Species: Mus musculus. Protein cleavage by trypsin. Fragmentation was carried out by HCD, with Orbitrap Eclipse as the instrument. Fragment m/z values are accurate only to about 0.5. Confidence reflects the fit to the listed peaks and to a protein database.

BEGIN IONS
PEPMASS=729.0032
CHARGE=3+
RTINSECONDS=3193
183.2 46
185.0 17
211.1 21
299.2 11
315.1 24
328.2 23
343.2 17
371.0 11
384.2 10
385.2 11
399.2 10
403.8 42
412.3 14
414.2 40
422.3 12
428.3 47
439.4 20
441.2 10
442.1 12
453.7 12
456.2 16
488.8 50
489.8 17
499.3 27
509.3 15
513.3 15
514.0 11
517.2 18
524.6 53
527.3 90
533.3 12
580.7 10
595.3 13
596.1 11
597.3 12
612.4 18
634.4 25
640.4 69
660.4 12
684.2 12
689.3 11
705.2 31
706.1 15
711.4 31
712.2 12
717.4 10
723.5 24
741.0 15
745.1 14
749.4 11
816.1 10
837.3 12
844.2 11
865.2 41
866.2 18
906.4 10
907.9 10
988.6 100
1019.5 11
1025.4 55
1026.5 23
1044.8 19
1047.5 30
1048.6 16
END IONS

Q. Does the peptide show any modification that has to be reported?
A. Yes. Reportable: carbamidomethylation on C3, carbamidomethylation on C13 and carbamidomethylation on C14.

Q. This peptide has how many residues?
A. The peptide is 20 residues long.

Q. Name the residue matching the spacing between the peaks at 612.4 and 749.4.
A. The gap equals 137.0 and corresponds to histidine (H), which has a residue mass of 137.1.

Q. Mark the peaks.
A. {"y(4)": 533.3, "y(5)": 634.4, "y(6)": 705.2, "y(7)": 865.2, "y(8)": 1025.4, "y(8)²⁺": 513.3, "y(15)²⁺": 816.1, "y(17)²⁺": 907.9, "y(19)²⁺": 1044.8, "b(2)": 211.1, "b(3)": 371.0, "b(4)": 442.1, "b(6)": 612.4, "b(7)": 749.4, "b(8)²⁺": 403.8, "b(10)²⁺": 488.8, "b(11)": 1047.5, "b(11)²⁺": 524.6, "b(12)²⁺": 580.7, "b(14)²⁺": 741.0, "a(2)": 183.2, "a(3)": 343.2, "y(6) M+1": 706.1, "y(7) M+1": 866.2, "y(8) M+1": 1026.5, "b(11) M+1": 1048.6}

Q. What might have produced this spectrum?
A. PIC[+57.0215]AIGHGVAALC[+57.0215]C[+57.0215]ATNEDR
Probability: 99%
Not ruled out: none